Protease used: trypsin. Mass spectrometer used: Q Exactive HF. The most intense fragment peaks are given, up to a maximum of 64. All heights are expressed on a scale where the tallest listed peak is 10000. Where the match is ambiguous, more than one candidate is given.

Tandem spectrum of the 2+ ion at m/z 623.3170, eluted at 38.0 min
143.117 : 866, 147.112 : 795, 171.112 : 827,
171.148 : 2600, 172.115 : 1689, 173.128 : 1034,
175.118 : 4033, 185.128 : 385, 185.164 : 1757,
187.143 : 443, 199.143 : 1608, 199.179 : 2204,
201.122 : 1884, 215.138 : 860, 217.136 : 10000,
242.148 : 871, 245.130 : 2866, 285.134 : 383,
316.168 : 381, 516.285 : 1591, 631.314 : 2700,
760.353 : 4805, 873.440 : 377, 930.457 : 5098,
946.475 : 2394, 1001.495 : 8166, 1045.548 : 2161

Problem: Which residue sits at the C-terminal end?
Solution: R, arginine.

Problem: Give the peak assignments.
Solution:
143.117 → internal GL-CO
171.112 → internal GL
175.118 → y1+
185.128 → internal LA
217.136 → a2+
242.148 → internal LAG
245.130 → b2+
316.168 → b3+
516.285 → y5+
631.314 → y6+
760.353 → y7+
873.440 → y8+
930.457 → y9+
1001.495 → y10+

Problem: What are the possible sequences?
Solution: MLAGLEDVNAGR (prob. 0.99)

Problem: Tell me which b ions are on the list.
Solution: b2 and b3.